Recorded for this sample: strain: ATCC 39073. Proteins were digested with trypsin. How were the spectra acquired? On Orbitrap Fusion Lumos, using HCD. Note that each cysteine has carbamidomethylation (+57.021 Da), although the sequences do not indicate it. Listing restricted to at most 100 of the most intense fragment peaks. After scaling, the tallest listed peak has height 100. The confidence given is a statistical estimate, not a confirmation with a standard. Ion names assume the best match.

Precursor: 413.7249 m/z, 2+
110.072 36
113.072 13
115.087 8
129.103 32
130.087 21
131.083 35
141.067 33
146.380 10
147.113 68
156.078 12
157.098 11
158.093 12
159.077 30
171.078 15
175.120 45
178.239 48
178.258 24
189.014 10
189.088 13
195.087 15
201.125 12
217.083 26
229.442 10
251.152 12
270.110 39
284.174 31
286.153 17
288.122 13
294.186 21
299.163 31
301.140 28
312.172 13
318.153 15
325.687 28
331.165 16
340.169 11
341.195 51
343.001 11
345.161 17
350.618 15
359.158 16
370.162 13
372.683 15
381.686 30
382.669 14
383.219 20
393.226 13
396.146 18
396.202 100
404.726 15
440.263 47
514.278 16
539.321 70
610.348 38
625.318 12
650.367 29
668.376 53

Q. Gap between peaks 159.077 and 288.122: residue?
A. Gap 129.045: glutamate (E), residue mass 129.043.

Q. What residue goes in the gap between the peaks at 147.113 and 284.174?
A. Between the peaks lies a gap of 137.061, matching histidine (H), for which the residue mass is 137.059.

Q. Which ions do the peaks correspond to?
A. 147.11 [y(1)], 668.38 [y(6)], 341.20 [y(3)], 440.26 [y(4)], 270.11 [b(3)-H2O], 110.07 [H immonium], 131.08 [a(2)], 141.07 [b(2)-H2O], 129.10 [y(1)-H2O], 284.17 [y(2)], 159.08 [b(2)], 650.37 [y(6)-H2O], 325.69 [y(6)-H2O^2], 130.09 [y(1)-NH3], 404.73 [prec-H2O^2], 195.09 [internal-GH], 288.12 [b(3)], 393.23 [internal-VVGH], 157.10 [internal-VG]

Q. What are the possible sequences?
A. GTEVVGHK
Match probability: 0.99

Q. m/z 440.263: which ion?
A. It is y(4) at m/z 440.263: the last 4 residues (VGHK), charge 1+.